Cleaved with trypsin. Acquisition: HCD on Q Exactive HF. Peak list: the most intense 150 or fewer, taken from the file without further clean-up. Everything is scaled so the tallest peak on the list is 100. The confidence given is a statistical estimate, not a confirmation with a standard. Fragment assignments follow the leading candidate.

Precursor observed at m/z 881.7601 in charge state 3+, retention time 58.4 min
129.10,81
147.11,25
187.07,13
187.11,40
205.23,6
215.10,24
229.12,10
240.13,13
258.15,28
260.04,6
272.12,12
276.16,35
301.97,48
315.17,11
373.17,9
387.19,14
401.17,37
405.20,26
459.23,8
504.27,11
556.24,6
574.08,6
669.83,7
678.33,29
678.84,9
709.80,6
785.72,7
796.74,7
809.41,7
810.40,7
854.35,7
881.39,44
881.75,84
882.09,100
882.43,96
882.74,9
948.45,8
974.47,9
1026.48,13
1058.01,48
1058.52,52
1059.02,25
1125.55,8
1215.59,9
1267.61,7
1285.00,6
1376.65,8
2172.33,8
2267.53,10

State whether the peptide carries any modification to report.
Modifications to report: none.

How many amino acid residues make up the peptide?
25 residues.

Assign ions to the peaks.
  147.11 y1
  276.16 y2
  405.20 y3
  504.27 y4
  948.45 y8
  1376.65 y12
  809.41 y15++
  1058.01 y20++
  215.10 b2
  272.12 b3
  401.17 b4
  1026.48 b10
  1125.55 b11
  1267.61 b13
  129.10 y1-H2O
  258.15 y2-H2O
  387.19 y3-H2O
  187.11 a2
  373.17 a4
  881.75 precursor+++
  187.07 internal GE
  229.12 internal VE
  315.17 internal GEK
  882.09 precursor+++ 13C
  882.43 precursor+++ 13C2
  1058.52 y20++ 13C
  1059.02 y20++ 13C2

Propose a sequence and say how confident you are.
DVGEKPAVDDVAADANKEDTVVEEK
Confidence in the match: almost certain

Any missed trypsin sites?
Yes: after K17 (1 in all).

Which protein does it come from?
RGG repeats nuclear RNA binding protein A (RGGA, O23523), residues 195 to 219.